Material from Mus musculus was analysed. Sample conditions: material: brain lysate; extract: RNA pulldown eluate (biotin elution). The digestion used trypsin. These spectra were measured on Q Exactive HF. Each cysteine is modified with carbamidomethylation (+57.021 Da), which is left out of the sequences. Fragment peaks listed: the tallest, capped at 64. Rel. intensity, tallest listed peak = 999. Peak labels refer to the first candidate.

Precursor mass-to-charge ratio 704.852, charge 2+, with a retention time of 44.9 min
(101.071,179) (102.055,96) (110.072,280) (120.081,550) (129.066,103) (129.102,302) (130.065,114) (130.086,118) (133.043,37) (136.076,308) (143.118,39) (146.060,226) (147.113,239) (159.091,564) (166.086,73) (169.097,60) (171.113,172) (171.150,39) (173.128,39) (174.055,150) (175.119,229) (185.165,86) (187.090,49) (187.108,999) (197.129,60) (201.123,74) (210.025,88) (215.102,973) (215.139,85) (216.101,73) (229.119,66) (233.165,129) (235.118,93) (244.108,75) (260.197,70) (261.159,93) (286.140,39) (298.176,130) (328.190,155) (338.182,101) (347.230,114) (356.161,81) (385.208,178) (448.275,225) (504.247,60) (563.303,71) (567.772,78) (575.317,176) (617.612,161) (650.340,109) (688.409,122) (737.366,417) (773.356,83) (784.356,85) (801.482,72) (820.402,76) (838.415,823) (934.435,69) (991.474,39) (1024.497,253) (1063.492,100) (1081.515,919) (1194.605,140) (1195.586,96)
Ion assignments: y1 (147.113) | y2 (260.197) | y3 (347.230) | y4 (448.275) | y5 (563.303) | y6 (650.340) | y7 (737.366) | y8 (838.415) | y9 (1024.497) | y10 (1081.515) | y11 (1194.605) | b2 (215.102) | b3 (328.190) | b4 (385.208) | y1-18 (129.102) | y1-17 (130.086) | y8-18 (820.402) | a2 (187.108) | internal IG-28 (143.118) | internal IG (171.113) | internal SL-28 (173.128) | internal SL (201.123) | internal GW (244.108) | imm W (159.091)
Best match: DVIGWTSSDTSLK
Confidence: 0.99
Other candidates: none in contention
Modified residues: none | Chemical formula: C61H97N15O23 | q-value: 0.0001 | Taxon: Mus musculus | Precursor neutral mass: 1407.689 Da